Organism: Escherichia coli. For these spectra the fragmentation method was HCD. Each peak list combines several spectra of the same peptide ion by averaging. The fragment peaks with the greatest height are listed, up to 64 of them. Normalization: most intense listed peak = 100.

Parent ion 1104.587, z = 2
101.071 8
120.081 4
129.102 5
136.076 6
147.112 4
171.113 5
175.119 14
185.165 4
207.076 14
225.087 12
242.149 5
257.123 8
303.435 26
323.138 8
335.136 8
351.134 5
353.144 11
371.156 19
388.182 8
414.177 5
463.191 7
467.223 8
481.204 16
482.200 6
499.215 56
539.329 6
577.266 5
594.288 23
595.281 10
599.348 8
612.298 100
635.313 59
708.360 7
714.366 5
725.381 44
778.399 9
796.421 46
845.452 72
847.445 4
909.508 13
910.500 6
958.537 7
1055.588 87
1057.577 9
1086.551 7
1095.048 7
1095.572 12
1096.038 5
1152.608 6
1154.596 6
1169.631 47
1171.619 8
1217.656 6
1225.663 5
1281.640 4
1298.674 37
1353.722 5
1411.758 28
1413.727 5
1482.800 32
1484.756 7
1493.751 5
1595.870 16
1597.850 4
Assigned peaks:
Q immonium	101.071
Y immonium	136.076
y_1	175.119
int. QL	242.149
int. QQ	257.123
y_3	467.223
b_4-H2O	482.200
b_5-H2O	595.281
y_5	635.313
y_7	845.452
b_8	910.500
y_8	958.537
y_9	1055.588
prec-H2O++	1095.572
y_10-NH3	1152.608
y_10	1169.631
y_11-NH3	1281.640
y_11	1298.674
y_12	1411.758
y_13	1482.800
y_14	1595.870
Plausible peptides:
#1 [+43.0058]-EAQQLLALENPLPLPAYER | confident
Mods: carbamylation on the N-terminus; Elemental formula: C99H158N26O31; Intensity explained: 46%; Bond coverage: 11 of 18; Species: Escherichia coli; Order not shown by the fragments: E1-L5, P13-L14, P15-A16, Y17-E18